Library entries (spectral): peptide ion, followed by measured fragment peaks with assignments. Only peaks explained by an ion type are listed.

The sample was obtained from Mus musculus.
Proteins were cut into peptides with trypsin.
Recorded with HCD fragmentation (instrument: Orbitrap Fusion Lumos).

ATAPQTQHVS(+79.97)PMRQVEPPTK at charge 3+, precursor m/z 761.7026
173.091 119 b2
226.119 599 b3-18
230.149 139 y2-18
248.162 94 y2
326.174 98 VEP internal
345.216 199 y3
424.256 167 y4-18
442.267 999 y4
591.820 160 y10(2+)
616.296 110 b12-98(2+)
680.665 314 y17(3+)
704.346 195 y18(3+)
741.378 125 PMRQVE internal
744.391 281 y13-98(2+)
793.383 123 y13(2+)
907.950 163 y15(2+)
971.499 400 y17-98(2+)
1020.498 146 y17(2+)
1182.636 142 y10
Probability correct: 99%